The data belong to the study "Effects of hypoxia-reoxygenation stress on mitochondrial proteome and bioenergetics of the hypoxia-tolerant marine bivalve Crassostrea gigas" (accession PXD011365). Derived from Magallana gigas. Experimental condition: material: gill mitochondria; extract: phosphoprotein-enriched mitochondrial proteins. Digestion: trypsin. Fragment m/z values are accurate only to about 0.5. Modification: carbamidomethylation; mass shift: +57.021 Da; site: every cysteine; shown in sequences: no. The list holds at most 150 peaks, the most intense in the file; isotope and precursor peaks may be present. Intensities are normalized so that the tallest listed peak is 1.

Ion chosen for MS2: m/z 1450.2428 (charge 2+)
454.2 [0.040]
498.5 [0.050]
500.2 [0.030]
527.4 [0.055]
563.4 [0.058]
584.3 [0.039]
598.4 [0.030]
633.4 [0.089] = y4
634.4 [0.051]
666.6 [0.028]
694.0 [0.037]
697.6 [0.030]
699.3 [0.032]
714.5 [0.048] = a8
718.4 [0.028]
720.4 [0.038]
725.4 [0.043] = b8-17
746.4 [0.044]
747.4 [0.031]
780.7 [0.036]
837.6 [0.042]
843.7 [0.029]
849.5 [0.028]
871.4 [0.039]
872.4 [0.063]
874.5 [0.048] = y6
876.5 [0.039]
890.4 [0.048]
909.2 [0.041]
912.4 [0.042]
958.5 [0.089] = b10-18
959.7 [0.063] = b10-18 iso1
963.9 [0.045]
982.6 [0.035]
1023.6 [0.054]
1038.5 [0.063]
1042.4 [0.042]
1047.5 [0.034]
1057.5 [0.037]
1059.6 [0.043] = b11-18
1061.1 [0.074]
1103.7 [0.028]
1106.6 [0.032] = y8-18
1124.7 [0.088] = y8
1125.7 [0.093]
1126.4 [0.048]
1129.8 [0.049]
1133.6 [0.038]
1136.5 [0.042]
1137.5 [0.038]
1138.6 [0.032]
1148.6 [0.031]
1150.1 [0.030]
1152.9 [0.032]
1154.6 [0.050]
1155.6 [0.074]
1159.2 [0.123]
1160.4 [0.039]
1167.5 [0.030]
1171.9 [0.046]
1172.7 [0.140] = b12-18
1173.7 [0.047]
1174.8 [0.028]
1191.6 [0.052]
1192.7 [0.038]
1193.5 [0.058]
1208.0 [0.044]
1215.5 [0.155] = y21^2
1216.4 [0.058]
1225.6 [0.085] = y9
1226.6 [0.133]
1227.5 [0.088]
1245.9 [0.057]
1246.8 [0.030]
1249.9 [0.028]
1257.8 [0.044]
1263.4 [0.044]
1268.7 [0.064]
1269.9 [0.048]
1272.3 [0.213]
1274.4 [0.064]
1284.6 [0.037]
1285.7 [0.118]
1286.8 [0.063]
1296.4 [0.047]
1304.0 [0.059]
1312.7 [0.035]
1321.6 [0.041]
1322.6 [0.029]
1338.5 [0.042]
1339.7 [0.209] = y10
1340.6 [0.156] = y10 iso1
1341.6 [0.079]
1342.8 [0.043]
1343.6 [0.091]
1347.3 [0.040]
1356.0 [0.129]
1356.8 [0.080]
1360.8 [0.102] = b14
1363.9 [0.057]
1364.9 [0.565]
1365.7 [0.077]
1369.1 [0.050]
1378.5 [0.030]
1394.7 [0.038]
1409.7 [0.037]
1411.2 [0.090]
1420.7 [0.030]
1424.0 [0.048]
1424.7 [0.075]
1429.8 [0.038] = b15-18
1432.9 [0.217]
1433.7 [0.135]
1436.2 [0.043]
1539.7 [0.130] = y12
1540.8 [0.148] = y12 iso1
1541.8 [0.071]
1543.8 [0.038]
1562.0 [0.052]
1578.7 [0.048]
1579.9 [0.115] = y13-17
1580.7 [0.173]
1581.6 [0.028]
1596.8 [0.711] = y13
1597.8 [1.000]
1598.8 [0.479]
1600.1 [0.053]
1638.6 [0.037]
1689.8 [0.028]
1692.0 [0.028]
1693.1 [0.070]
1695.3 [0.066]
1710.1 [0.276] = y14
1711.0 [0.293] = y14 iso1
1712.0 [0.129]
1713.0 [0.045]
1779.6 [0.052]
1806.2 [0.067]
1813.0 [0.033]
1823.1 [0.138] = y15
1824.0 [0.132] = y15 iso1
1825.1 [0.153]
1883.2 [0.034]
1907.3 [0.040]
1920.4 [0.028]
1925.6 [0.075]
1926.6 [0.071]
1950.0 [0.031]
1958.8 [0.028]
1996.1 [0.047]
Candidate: GDGQLLGTFSTLIGSLNTSYQLWYHK
Conf.: very likely, 90%
Other candidates: nothing close
Mods: none
Calculated monoisotopic mass: 2898.4552 Da
Share of listed intensity explained: 28%
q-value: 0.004
Order taken from the database: G1-L5, L6-T11, S15-L16, S19-Y20, Q21-L22, W23-K26